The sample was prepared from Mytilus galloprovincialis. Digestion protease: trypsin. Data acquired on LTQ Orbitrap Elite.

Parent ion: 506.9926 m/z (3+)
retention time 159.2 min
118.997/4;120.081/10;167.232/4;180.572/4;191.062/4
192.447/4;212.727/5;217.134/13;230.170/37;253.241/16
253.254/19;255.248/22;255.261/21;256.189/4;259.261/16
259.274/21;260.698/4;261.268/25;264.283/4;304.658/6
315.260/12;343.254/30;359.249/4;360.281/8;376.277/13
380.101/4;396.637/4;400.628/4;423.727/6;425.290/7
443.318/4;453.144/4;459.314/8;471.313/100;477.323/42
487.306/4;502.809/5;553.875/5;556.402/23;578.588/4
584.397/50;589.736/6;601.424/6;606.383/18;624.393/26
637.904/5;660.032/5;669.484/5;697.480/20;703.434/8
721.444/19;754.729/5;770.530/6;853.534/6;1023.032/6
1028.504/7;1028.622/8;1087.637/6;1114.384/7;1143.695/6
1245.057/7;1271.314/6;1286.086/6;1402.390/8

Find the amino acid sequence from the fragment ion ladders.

The precursor ion (m/z 506.9926, charge 3+) has a neutral mass of 1517.956 Da.

Series: y; read from: C-terminus; start: water plus a proton (19.018):
y1 376.277: +357.259 = K(+229.16)
y2 477.323: +101.046 = T
y3 624.393: +147.070 = F
y4 721.444: +97.051 = P
MH+ minus the last y ion: 797.52 = an open gap

Series: b; read from: N-terminus; start: a proton (1.007):
b1 343.254: +342.247 = L/I with the terminal +229.16
b2 471.313: +128.059 = Q
b3 584.397: +113.084 = L/I
b4 697.480: +113.083 = L/I
b(n) 1143.695: +446.215 = an open gap
Beyond the last b ion, up to the whole peptide (MH+, less water): 357.26 = K(+229.16)

Given the precursor mass, the b ion at 697.480 and the y ion at 721.444 break bonds that are 101.05 apart: T

[+229.1629]-LQLLTPFTK[+229.1629] is the matched peptide, and its calculated mass is 1517.959 Da. The mass differences alone cannot distinguish L from I.

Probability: 0.99
Peak identities: 471.313 [b2+]; 584.397 [b3+]; 477.323 [y2+]; 230.170 [cleaved tag]; 343.254 [b1+]; 624.393 [y3+]; 556.402 [a3+]; 697.480 [b4+]; 721.444 [y4+]; 606.383 [y3-H2O+]; 376.277 [y1+]; 315.260 [a1+]; 120.081 [F immonium]; 459.314 [y2-H2O+]; 703.434 [y4-H2O+]; 1143.695 [b8+]; 669.484 [a4+]; 443.318 [a2+]; 359.249 [y1-NH3+]